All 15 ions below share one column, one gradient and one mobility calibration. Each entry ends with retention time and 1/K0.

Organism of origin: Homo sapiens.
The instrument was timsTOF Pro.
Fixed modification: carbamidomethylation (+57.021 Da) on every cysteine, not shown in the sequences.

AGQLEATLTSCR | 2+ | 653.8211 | 39.2 min | 0.963
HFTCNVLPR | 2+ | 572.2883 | 33.0 min | 0.905
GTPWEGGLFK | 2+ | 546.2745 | 61.5 min | 0.857
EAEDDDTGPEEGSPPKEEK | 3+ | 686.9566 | 22.0 min | 0.886
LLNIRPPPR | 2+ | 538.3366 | 36.7 min | 0.894
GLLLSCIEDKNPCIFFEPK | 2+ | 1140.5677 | 84.1 min | 1.329
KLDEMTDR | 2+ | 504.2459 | 16.7 min | 0.845
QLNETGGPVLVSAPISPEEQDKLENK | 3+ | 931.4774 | 60.8 min | 1.017
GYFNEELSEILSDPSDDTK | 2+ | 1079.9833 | 86.6 min | 1.221
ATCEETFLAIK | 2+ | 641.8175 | 54.5 min | 0.951
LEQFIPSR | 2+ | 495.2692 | 43.4 min | 0.839
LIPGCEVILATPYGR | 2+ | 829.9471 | 71.6 min | 1.067
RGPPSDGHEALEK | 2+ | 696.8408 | 15.7 min | 0.944
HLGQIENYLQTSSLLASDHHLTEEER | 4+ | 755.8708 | 65.9 min | 0.996
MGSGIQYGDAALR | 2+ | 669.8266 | 45.0 min | 0.965